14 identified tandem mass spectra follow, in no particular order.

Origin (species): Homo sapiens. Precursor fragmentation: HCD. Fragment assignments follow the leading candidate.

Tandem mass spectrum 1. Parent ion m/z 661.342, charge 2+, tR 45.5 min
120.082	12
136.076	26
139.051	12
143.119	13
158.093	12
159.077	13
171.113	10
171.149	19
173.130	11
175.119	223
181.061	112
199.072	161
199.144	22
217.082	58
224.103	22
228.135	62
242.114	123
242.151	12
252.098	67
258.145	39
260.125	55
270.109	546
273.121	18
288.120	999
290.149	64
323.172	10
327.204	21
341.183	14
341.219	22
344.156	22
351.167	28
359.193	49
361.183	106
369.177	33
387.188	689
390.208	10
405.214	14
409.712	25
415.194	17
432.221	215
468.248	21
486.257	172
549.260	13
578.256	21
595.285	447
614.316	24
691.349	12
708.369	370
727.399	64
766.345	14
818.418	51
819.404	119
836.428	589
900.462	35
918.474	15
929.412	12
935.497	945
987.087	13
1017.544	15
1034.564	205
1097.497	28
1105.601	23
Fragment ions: 175.119 (y1 +R), 290.149 (y2 +D), 361.183 (y3 +A), 432.221 (y4 +A), 595.285 (y5 +Y), 708.369 (y6 +L), 836.428 (y7 +Q), 935.497 (y8 +V), 468.248 (y8^2+), 1034.564 (y9 +V), 1105.601 (y10 +A), 217.082 (b2 +[Acetyl]-SS), 288.120 (b3 +A), 387.188 (b4 +V), 486.257 (b5 +V), 614.316 (b6 +Q), 727.399 (b7 +L), 158.093 (y1-17), 273.121 (y2-17), 344.156 (y3-17), 415.194 (y4-17), 578.256 (y5-17), 691.349 (y6-17), 818.418 (y7-18), 819.404 (y7-17), 409.712 (y7-18^2+), 918.474 (y8-17), 1017.544 (y9-17), 199.072 (b2-18), 270.109 (b3-18), 369.177 (b4-18), 260.125 (a3), 359.193 (a4), 143.119 (internal AV-28), 159.077 (internal SA), 171.113 (internal AV), 171.149 (internal VV-28), 199.144 (internal VV), 228.135 (internal VQ), 242.151 (internal QL), 258.145 (internal SAV), 327.204 (internal VVQ), 341.219 (internal VQL), 405.214 (internal QLY), 136.076 (imm(Y))
Possible sequences: {"[Acetyl]-SSAVVQLYAADR": "99%"}
Modified residues: acetylation on the N-terminus; Calculated monoisotopic mass: 1320.6674 Da; Protein match: Actin nucleation-promoting factor WASL (WASL, O00401); Protein positions: 42-53

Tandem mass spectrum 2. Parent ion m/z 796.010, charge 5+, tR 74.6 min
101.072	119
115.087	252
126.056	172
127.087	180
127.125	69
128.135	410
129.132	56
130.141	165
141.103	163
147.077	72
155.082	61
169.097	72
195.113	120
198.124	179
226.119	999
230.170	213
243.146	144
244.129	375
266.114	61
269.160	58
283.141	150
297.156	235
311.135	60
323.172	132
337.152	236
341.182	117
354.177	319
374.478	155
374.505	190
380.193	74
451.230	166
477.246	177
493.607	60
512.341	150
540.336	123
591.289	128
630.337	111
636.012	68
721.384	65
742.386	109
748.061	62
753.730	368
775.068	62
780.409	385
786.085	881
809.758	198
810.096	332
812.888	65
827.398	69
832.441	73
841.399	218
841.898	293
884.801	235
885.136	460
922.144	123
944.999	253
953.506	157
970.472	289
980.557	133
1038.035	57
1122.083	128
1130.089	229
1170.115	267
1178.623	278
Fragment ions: 147.077 (y1 +Q), 244.129 (y2 +P), 341.182 (y3 +P), 953.506 (y18^2+), 636.012 (y18^3+), 721.384 (y21^3+ +AGQ), 1130.089 (y22^2+ +P), 753.730 (y22^3+), 1178.623 (y23^2+ +P), 786.085 (y23^3+), 809.758 (y24^3+ +A), 884.801 (y26^3+ +PQ), 226.119 (b2 +PQ), 283.141 (b3 +G), 380.193 (b4 +P), 477.246 (b5 +P), 742.386 (b8 +PPA), 970.472 (b11 +GGN), 323.172 (y3-18), 832.441 (y16-17^2+), 944.999 (y18-17^2+), 1170.115 (y23-17^2+), 266.114 (b3-17), 198.124 (a2), 127.087 (internal GP-28), 141.103 (internal PA-28), 155.082 (internal GP), 169.097 (internal PA), 195.113 (internal PP), 297.156 (internal PQA), 354.177 (internal PQQ), 451.230 (internal PQQP), 101.072 (imm(Q)), 810.096 (y24^3+ 13C), 885.136 (y26^3+ 13C)
Possible sequences: {"PQGPPPPAGGNPQQPQAPPAGQPQGPPRPPQGGRPSRPPQ isolated at M+1": "85%"}
Modified residues: none; Calculated monoisotopic mass: 3974.0160 Da

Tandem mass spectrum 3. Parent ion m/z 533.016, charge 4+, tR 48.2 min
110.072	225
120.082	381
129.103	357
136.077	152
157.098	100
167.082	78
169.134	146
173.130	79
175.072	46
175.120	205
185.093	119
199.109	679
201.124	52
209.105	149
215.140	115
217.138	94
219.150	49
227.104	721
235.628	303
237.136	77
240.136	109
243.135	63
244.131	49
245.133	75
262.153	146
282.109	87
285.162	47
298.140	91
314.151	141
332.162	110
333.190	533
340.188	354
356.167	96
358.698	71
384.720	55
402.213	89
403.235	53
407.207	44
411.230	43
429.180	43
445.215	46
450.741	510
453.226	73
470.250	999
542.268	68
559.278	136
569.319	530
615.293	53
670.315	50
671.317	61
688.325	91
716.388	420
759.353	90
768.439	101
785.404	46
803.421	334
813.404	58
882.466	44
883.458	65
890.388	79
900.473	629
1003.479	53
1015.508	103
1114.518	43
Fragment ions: 175.120 (y1 +R), 262.153 (y2 +S), 333.190 (y3 +A), 470.250 (y4 +H), 235.628 (y4^2+), 569.319 (y5 +V), 285.162 (y5^2+), 716.388 (y6 +F), 358.698 (y6^2+), 803.421 (y7 +S), 402.213 (y7^2+), 900.473 (y8 +P), 450.741 (y8^2+), 1015.508 (y9 +D), 227.104 (b2 +PE), 340.188 (b3 +L), 542.268 (b5 +MA), 671.317 (b6 +E), 615.293 (b11^2+), 453.226 (y4-17), 785.404 (y7-18), 882.466 (y8-18), 199.109 (a2), 157.098 (internal PS-28), 167.082 (internal PS-18), 173.130 (internal SL-28), 185.093 (internal PS), 201.124 (internal SL), 209.105 (internal HA), 215.140 (internal EL-28), 217.138 (internal LM-28), 237.136 (internal VH), 243.135 (internal EL), 244.131 (internal KD), 245.133 (internal LM), 314.151 (internal PSF-18), 332.162 (internal PSF), 445.215 (internal ELMA), 110.072 (imm(H)), 120.082 (imm(F))
Possible sequences: {"PELMAEKDSLDPSFVHASR": "99%"}
Modified residues: none; Calculated monoisotopic mass: 2128.0259 Da; Protein match: KH domain-containing, RNA-binding, signal transduction-associated protein 2 (KHDRBS2, Q5VWX1); Protein positions: 8-26

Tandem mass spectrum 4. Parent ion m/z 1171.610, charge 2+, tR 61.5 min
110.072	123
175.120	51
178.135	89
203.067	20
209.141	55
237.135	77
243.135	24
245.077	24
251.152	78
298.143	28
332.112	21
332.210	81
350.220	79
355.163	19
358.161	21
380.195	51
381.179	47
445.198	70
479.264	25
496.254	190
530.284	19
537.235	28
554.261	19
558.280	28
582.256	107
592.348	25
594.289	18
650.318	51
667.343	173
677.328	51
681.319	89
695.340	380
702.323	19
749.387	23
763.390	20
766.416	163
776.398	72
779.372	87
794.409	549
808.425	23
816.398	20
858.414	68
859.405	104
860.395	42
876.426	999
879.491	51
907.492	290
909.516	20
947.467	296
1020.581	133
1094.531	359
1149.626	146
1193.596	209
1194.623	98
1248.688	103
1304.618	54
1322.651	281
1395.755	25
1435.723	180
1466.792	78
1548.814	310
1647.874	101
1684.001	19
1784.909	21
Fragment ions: 175.120 (y1 +R), 496.254 (y4 +AYS), 779.372 (y7 +PGE), 876.426 (y8 +P), 947.467 (y9 +A), 1094.531 (y10 +F), 1193.596 (y11 +V), 1322.651 (y12 +E), 1435.723 (y13 +I), 1548.814 (y14 +L), 1647.874 (y15 +V), 445.198 (b4), 558.280 (b5 +L), 695.340 (b6 +H), 794.409 (b7 +V), 907.492 (b8 +L), 1020.581 (b9 +I), 1149.626 (b10 +E), 1248.688 (b11 +V), 1395.755 (b12 +F), 1466.792 (b13 +A), 858.414 (y8-18), 859.405 (y8-17), 1304.618 (y12-18), 298.143 (b3-18), 677.328 (b6-18), 776.398 (b7-18), 530.284 (a5), 667.343 (a6), 766.416 (a7), 203.067 (internal SD), 209.141 (internal HV-28), 237.135 (internal HV), 243.135 (internal EL), 245.077 (internal DE), 251.152 (internal LH), 332.112 (internal SDE), 350.220 (internal LHV), 355.163 (internal PGEA), 358.161 (internal DEL), 380.195 (internal ELH), 381.179 (internal PPGE), 479.264 (internal ELHV), 110.072 (imm(H))
Possible sequences: {"LSDELHVLIEVFAPPGEAYSR": "99%"}
Modified residues: none; Calculated monoisotopic mass: 2341.1954 Da; Protein match: KH domain-containing, RNA-binding, signal transduction-associated protein 2 (KHDRBS2, Q5VWX1); Protein positions: 127-147

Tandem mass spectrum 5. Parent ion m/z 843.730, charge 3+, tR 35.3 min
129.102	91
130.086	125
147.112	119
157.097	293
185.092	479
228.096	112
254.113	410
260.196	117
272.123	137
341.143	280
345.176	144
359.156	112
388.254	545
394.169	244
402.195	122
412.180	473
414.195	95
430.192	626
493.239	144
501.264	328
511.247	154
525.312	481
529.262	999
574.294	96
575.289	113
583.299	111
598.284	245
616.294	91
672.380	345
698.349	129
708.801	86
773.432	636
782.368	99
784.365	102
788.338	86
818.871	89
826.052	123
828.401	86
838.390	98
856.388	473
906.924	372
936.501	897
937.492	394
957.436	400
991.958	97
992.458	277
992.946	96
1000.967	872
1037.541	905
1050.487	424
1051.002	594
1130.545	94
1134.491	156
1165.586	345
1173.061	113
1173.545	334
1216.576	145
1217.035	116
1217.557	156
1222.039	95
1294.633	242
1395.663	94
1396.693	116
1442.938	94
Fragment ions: 147.112 (y1 +K), 260.196 (y2 +L), 388.254 (y4 +GA), 525.312 (y5 +H), 672.380 (y6 +F), 773.432 (y7 +T), 936.501 (y8 +Y), 1037.541 (y9 +T), 1165.586 (y10 +Q), 583.299 (y10^2+), 1294.633 (y11 +E), 1395.663 (y12 +T), 698.349 (y12^2+), 784.365 (y14^2+ +GD), 856.388 (y16^2+ +GS), 906.924 (y17^2+ +T), 957.436 (y18^2+ +T), 1000.967 (y19^2+ +S), 1050.487 (y20^2+ +V), 1173.061 (y23^2+ +SSA), 782.368 (y23^3+), 1216.576 (y24^2+ +S), 185.092 (b2 +PS), 272.123 (b3 +S), 359.156 (b4 +S), 430.192 (b5 +A), 529.262 (b6 +V), 616.294 (b7 +S), 1134.491 (b13), 129.102 (y1-18), 130.086 (y1-17), 574.294 (y10-18^2+), 818.871 (y15-18^2+), 991.958 (y19-18^2+), 992.458 (y19-17^2+), 254.113 (b3-18), 341.143 (b4-18), 412.180 (b5-18), 511.247 (b6-18), 598.284 (b7-18), 157.097 (a2), 402.195 (a5), 501.264 (a6), 345.176 (internal SSAV)
Possible sequences: {"PSSSAVSTTGSGDTEQTYTFHGALK": "99%"}
Modified residues: none; Calculated monoisotopic mass: 2528.1667 Da; Protein match: Transmembrane protein 72 (TMEM72, A0PK05); Protein positions: 152-176

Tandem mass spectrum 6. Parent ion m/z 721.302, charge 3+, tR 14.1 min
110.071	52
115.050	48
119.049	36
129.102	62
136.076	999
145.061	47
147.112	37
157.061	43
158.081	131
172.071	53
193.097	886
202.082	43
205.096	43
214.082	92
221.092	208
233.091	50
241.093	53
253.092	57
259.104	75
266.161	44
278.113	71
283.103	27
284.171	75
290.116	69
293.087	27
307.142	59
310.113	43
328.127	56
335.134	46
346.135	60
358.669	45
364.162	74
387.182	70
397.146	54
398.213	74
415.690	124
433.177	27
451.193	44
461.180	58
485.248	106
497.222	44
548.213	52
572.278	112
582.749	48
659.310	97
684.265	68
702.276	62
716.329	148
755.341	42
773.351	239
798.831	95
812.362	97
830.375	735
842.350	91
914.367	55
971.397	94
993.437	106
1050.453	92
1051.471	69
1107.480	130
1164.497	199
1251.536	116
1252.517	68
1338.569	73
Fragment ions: 147.112 (y1 +K), 284.171 (y2 +H), 398.213 (y4 +GG), 485.248 (y5 +S), 572.278 (y6 +S), 659.310 (y7 +S), 716.329 (y8 +G), 358.669 (y8^2+), 773.351 (y9 +G), 387.182 (y9^2+), 830.375 (y10 +G), 415.690 (y10^2+), 993.437 (y11 +Y), 497.222 (y11^2+), 1050.453 (y12 +G), 1107.480 (y13 +G), 1164.497 (y14 +G), 582.749 (y14^2+), 1251.536 (y15 +S), 1338.569 (y16 +S), 798.831 (y20^2+), 842.350 (y21^2+ +S), 971.397 (y25^2+), 221.092 (b2 +GY), 278.113 (b3 +G), 335.134 (b4 +G), 129.102 (y1-18), 266.161 (y2-18), 755.341 (y9-18), 812.362 (y10-18), 461.180 (b6-18), 548.213 (b7-18), 193.097 (a2), 307.142 (a4), 115.050 (internal GG), 145.061 (internal GS), 172.071 (internal GGG), 202.082 (internal GGS), 259.104 (internal GGGS), 110.071 (imm(H)), 136.076 (imm(Y))
Possible sequences: {"GYGGGSSGGGSSSGGGYGGGSSSGGHK": "99%"}
Modified residues: none; Calculated monoisotopic mass: 2160.8693 Da; Protein match: Keratin, type I cytoskeletal 10 (KRT10, P13645); Protein positions: 541-567

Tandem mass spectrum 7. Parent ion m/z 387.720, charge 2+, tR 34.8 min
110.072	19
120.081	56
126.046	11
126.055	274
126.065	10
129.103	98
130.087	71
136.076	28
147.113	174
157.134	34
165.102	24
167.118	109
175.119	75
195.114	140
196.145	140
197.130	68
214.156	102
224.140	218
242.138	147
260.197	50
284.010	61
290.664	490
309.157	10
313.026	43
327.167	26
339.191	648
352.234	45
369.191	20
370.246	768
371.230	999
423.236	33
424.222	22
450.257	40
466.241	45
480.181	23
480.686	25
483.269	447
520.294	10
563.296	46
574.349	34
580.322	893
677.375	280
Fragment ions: 175.119 (y1 +R), 483.269 (y4 +PPN), 242.138 (y4^2+), 580.322 (y5 +P), 290.664 (y5^2+), 677.375 (y6 +P), 339.191 (y6^2+), 195.114 (b2 +PP), 369.191 (y3-17), 466.241 (y4-17), 563.296 (y5-17), 167.118 (a2), 309.157 (internal PPN)
Possible sequences: {"PPPPPNR": "95%"}
Modified residues: none; Calculated monoisotopic mass: 773.4184 Da; Protein match: Actin nucleation-promoting factor WASL (WASL, O00401); Protein positions: 335-341

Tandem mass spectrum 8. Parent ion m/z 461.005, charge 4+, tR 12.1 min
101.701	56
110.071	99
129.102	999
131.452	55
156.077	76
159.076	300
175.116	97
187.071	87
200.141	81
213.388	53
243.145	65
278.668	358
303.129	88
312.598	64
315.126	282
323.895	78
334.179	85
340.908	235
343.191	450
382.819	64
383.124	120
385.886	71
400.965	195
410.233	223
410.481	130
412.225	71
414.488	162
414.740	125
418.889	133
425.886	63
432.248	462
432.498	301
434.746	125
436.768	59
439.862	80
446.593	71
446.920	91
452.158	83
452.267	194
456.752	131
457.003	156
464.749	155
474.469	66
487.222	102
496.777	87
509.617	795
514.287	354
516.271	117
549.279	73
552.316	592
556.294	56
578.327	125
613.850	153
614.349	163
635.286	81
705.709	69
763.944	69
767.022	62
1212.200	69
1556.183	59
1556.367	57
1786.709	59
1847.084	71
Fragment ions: 175.116 (y1 +R), 278.668 (y4^2+ +PQR), 343.191 (y5^2+ +E), 464.749 (y7^2+ +KD), 514.287 (y8^2+ +V), 578.327 (y9^2+ +K), 385.886 (y9^3+), 613.850 (y10^2+ +A), 452.267 (y11^3+ +K), 509.617 (y13^3+ +GD), 552.316 (y14^3+ +K), 414.488 (y14^4+), 432.248 (y15^4+ +A), 187.071 (b2 +DA), 487.222 (b5 +KGD), 556.294 (b15^3+), 334.179 (y5-18^2+), 159.076 (a2), 456.752 (precursor-17^4+), 414.740 (y14^4+ 13C), 432.498 (y15^4+ 13C), 457.003 (precursor-17^4+ 13C), 614.349 (y10^2+ 13C)
Possible sequences: {"DAKGDKAKVKDEPQRR": "99%"}
Modified residues: none; Calculated monoisotopic mass: 1839.9915 Da

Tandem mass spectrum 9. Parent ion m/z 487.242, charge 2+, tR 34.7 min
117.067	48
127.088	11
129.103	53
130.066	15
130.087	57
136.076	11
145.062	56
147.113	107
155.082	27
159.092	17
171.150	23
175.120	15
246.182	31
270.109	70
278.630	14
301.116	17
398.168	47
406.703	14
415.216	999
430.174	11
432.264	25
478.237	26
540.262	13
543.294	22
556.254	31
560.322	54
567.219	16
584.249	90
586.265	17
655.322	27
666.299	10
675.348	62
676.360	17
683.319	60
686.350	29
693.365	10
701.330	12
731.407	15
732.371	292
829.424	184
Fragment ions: 147.113 (y1 +K), 246.182 (y2 +V), 432.264 (y3 +W), 560.322 (y4 +Q), 675.348 (y5 +D), 732.371 (y6 +G), 829.424 (y7 +P), 415.216 (y7^2+), 145.062 (b2 +GS), 129.103 (y1-18), 130.087 (y1-17), 543.294 (y4-17), 406.703 (y7-17^2+), 117.067 (a2), 478.237 (precursor-18^2+), 127.088 (internal PG-28), 155.082 (internal PG), 270.109 (internal PGD), 301.116 (internal GDQ), 398.168 (internal PGDQ), 430.174 (internal DQW), 584.249 (internal PGDQW), 683.319 (internal PGDQWV), 159.092 (imm(W))
Possible sequences: {"GSPGDQWVK": "99%"}
Modified residues: none; Calculated monoisotopic mass: 972.4665 Da; Protein match: m7GpppN-mRNA hydrolase (DCP2, Q8IU60); Protein positions: 283-291

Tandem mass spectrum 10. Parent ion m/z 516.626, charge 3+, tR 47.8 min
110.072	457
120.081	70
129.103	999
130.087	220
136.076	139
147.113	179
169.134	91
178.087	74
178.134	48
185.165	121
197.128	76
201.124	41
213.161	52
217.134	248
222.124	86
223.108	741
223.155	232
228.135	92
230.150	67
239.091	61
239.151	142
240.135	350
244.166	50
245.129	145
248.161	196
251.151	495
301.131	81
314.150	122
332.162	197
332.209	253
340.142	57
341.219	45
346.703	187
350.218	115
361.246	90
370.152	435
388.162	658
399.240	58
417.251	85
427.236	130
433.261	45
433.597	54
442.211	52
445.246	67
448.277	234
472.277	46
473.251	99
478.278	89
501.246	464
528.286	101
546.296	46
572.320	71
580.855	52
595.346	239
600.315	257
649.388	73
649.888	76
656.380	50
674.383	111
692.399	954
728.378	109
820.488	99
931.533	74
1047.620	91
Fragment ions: 147.113 (y1 +K), 248.161 (y2 +T), 361.246 (y3 +L), 448.277 (y4 +S), 595.346 (y5 +F), 692.399 (y6 +P), 346.703 (y6^2+), 820.488 (y7 +K), 1047.620 (y9 +VQ), 580.855 (y10^2+ +L), 649.388 (y11^2+ +H), 433.261 (y11^3+), 388.162 (b3 +SYH), 501.246 (b4 +L), 600.315 (b5 +V), 728.378 (b6 +Q), 129.103 (y1-18), 130.087 (y1-17), 230.150 (y2-18), 674.383 (y6-18), 931.533 (y8-17), 370.152 (b3-18), 223.108 (a2), 473.251 (a4), 572.320 (a5), 185.165 (internal LV-28), 201.124 (internal SL), 213.161 (internal LV), 217.134 (internal PF-28), 223.155 (internal HL-28), 228.135 (internal VQ), 245.129 (internal PF), 251.151 (internal HL), 301.131 (internal YH), 314.150 (internal PFS-18), 332.162 (internal PFS), 341.219 (internal LVQ), 350.218 (internal HLV), 445.246 (internal PFSL), 478.278 (internal HLVQ), 546.296 (internal PFSLT), 110.072 (imm(H)), 120.081 (imm(F)), 136.076 (imm(Y)), 433.597 (y11^3+ 13C), 649.888 (y11^2+ 13C)
Possible sequences: {"SYHLVQKPFSLTK": "99%"}
Modified residues: none; Calculated monoisotopic mass: 1546.8508 Da; Protein match: FAST kinase domain-containing protein 4 (TBRG4, Q969Z0); Protein positions: 280-292

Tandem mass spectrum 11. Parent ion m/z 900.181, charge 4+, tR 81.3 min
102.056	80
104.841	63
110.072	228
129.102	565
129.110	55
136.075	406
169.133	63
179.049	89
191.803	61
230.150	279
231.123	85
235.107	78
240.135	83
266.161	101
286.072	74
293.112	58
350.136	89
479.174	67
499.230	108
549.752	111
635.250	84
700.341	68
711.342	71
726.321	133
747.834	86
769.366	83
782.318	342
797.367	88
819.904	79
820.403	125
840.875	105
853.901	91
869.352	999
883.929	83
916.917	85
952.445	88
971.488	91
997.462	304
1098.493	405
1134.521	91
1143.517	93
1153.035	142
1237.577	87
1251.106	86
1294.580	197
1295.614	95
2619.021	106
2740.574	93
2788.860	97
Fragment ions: 179.049 (y1 +C[Carbamidomethyl]), 635.250 (y5), 782.318 (y6 +F), 869.352 (y7 +S), 997.462 (y8 +K), 499.230 (y8^2+), 1098.493 (y9 +T), 549.752 (y9^2+), 819.904 (y15^2+), 883.929 (y16^2+ +Q), 952.445 (y17^2+ +H), 350.136 (b3 +ADY), 479.174 (b4 +E), 971.488 (b8), 747.834 (b12^2+), 797.367 (b13^2+ +V), 726.321 (b6-18), 1143.517 (b20-18^2+), 230.150 (internal TK), 235.107 (internal YA), 266.161 (internal KH), 293.112 (internal YE), 102.056 (imm(E)), 110.072 (imm(H)), 136.075 (imm(Y)), 820.403 (y15^2+ 13C)
Possible sequences: {"ADYEKHKVYAC[Carbamidomethyl]EVTHQGLSSPVTKSFNRGEC[Carbamidomethyl]": "90%"}
Modified residues: carbamidomethylation on C11 and carbamidomethylation on C31; Calculated monoisotopic mass: 3596.6777 Da

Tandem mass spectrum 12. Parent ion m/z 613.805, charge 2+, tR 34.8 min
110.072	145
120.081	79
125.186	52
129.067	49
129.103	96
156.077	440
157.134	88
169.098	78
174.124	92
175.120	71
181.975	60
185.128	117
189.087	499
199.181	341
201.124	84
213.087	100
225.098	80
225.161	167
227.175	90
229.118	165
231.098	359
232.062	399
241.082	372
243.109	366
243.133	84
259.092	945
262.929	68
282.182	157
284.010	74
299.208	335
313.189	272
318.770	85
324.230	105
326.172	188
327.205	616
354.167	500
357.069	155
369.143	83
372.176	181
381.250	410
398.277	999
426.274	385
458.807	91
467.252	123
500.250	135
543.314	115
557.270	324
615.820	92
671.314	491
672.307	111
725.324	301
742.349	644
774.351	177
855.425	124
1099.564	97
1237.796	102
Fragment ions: 156.077 (y1 +H), 243.109 (y2 +S), 500.250 (y5 +GSL), 557.270 (y6 +G), 671.314 (y7 +N), 742.349 (y8 +A), 855.425 (y9 +L), 259.092 (b2 +EE), 372.176 (b3 +I), 225.098 (y2-18), 725.324 (y8-17), 241.082 (b2-18), 354.167 (b3-18), 467.252 (b4-18), 231.098 (a2), 157.134 (internal LA-28), 185.128 (internal LA), 199.181 (internal IL-28), 201.124 (internal SL), 227.175 (internal IL), 243.133 (internal EI), 110.072 (imm(H))
Possible sequences: {"EEILANGGSLSH": "99%"}
Modified residues: none; Calculated monoisotopic mass: 1225.5939 Da; Protein match: Alkyldihydroxyacetonephosphate synthase, peroxisomal (AGPS, O00116); Protein positions: 604-615

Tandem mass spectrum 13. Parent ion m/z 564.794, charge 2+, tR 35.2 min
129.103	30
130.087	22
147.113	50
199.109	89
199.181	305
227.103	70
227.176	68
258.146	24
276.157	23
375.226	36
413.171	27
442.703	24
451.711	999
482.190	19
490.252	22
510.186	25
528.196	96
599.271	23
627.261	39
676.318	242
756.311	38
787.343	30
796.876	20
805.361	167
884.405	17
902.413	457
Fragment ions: 147.113 (y1 +K), 276.157 (y2 +E), 375.226 (y3 +V), 490.252 (y4 +D), 676.318 (y6 +GE), 805.361 (y7 +Q[Deamidated]), 902.413 (y8 +P), 451.711 (y8^2+), 227.176 (b2 +LL), 129.103 (y1-18), 130.087 (y1-17), 258.146 (y2-18), 787.343 (y7-18), 884.405 (y8-18), 442.703 (y8-18^2+), 199.181 (a2), 199.109 (internal PQ[Deamidated]-28), 227.103 (internal PQ[Deamidated]), 413.171 (internal PQ[Deamidated]GE), 528.196 (internal PQ[Deamidated]GED), 627.261 (internal PQ[Deamidated]GEDV)
Possible sequences: {"LLPQ[Deamidated]GEDVEK": "99%"}
Modified residues: deamidation on Q4; Calculated monoisotopic mass: 1127.5710 Da; Protein match: m7GpppN-mRNA hydrolase (DCP2, Q8IU60); Protein positions: 76-85

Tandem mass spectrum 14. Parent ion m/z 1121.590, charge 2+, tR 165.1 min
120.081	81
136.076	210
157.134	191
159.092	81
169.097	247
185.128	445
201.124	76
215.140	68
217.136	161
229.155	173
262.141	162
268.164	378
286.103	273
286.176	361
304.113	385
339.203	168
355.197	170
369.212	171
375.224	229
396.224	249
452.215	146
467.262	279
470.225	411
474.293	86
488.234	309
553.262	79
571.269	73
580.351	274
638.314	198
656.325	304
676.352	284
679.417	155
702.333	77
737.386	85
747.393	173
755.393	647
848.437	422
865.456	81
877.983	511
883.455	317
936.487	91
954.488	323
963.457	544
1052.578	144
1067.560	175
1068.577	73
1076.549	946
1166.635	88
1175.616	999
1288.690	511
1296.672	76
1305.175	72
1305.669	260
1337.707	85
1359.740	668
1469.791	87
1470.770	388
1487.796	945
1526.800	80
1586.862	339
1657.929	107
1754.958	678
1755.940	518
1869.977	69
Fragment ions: 262.141 (y2 +DK), 375.224 (y3 +L), 474.293 (y4 +V), 676.352 (y6 +SD), 747.393 (y7 +A), 848.437 (y8 +T), 963.457 (y9 +D), 1076.549 (y10 +L), 1175.616 (y11 +V), 1288.690 (y12 +I), 1359.740 (y13 +A), 1487.796 (y14 +Q), 1586.862 (y15 +V), 1754.958 (y17 +PA), 877.983 (y17^2+), 1869.977 (y18 +D), 185.128 (b2 +AL), 286.176 (b3 +T), 488.234 (b5 +SD), 656.325 (b7 +PA), 755.393 (b8 +V), 883.455 (b9 +Q), 954.488 (b10 +A), 1166.635 (b12 +IV), 1469.791 (y14-18), 1470.770 (y14-17), 268.164 (b3-18), 355.197 (b4-18), 470.225 (b5-18), 638.314 (b7-18), 737.386 (b8-18), 936.487 (b10-18), 157.134 (a2), 169.097 (internal PA), 215.140 (internal LT), 286.103 (internal TSD-18), 304.113 (internal TSD), 396.224 (internal PAVQ), 467.262 (internal PAVQA)
Possible sequences: {"ALTSDPAVQAIVLDTASDVLDK": "99%"}
Modified residues: none; Calculated monoisotopic mass: 2241.1740 Da; Protein match: Talin-1 (TLN1, Q9Y490); Protein positions: 1140-1161